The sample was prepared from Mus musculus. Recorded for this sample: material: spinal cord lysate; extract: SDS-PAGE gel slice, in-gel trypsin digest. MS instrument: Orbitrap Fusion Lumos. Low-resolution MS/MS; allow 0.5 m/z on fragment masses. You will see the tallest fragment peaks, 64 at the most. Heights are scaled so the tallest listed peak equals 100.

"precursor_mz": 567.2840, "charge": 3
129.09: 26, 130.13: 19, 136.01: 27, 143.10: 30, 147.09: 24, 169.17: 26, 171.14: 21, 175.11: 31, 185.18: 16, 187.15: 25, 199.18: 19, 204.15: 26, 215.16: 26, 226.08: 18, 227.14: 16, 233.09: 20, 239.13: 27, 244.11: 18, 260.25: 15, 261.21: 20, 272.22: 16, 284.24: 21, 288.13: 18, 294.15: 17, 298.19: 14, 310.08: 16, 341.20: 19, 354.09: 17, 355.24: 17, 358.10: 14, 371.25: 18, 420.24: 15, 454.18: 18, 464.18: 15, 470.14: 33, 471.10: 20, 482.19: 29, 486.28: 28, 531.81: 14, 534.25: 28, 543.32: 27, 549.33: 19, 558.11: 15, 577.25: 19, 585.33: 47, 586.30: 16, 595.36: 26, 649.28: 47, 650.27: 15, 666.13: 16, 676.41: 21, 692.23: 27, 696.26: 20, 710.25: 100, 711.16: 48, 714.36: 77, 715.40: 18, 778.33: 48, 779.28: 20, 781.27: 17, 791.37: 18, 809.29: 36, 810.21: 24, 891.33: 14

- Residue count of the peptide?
  Peptide length = 14 residues.

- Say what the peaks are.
  175.11 y1, 288.13 y2, 534.25 y4, 649.28 y5, 778.33 y6, 891.33 y7, 239.13 b2, 482.19 b4, 298.19 b5^2+, 710.25 b6, 809.29 b7, 464.18 b4-H2O, 577.25 b5-H2O, 692.23 b6-H2O, 791.37 b7-H2O, 454.18 a4, 650.27 y5 isotope, 711.16 b6 isotope, 779.28 y6 isotope, 810.21 b7 isotope

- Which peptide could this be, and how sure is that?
  HTQDIDVIEDVM[Oxidation]LR
Confidence: confident